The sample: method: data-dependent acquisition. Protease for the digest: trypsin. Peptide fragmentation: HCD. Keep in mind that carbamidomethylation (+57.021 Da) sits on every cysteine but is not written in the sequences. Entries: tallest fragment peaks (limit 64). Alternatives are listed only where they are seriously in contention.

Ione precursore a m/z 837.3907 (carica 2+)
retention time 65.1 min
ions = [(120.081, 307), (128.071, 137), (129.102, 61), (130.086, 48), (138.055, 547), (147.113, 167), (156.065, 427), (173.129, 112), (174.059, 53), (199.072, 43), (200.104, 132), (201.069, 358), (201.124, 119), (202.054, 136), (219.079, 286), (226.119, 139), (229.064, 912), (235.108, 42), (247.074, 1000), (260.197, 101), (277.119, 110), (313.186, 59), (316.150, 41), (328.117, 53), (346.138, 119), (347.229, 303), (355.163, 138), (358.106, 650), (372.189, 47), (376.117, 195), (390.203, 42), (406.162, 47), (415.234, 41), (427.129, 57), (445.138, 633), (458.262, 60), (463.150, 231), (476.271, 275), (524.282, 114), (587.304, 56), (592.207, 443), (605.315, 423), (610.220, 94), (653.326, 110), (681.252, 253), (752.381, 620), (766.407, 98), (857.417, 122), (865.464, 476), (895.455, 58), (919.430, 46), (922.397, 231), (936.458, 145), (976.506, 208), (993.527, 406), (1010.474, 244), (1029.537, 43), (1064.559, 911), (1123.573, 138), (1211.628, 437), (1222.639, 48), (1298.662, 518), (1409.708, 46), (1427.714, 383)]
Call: MN[Deamidated]ESFAQLFEESLK
Conf.: 70%
Ion assignments: 247.074 is b2, 229.064 is b2-H2O, 1064.559 is y9, 358.106 is b3-H2O, 445.138 is b4-H2O, 752.381 is y6, 1298.662 is y11, 865.464 is y7, 592.207 is b5-H2O, 1211.628 is y10, 605.315 is y5, 993.527 is y8, 1427.714 is y12, 120.081 is immonium F, 347.229 is y3, 219.079 is a2, 476.271 is y4, 681.252 is b6, 922.397 is b8, 463.150 is b4, 976.506 is y8-NH3, 376.117 is b3, 147.113 is y1, 200.104 is internal AQ, 201.124 is internal SL, 173.129 is internal SL-CO, 277.119 is internal FE, 260.197 is y2, 610.220 is b5, 129.102 is y1-H2O, 458.262 is y4-H2O, 313.186 is internal AQL, 587.304 is y5-H2O, 130.086 is y1-NH3, 372.189 is internal LFE-H2O, 406.162 is internal FEE, 1409.708 is y12-H2O, 390.203 is internal LFE, 235.108 is internal SF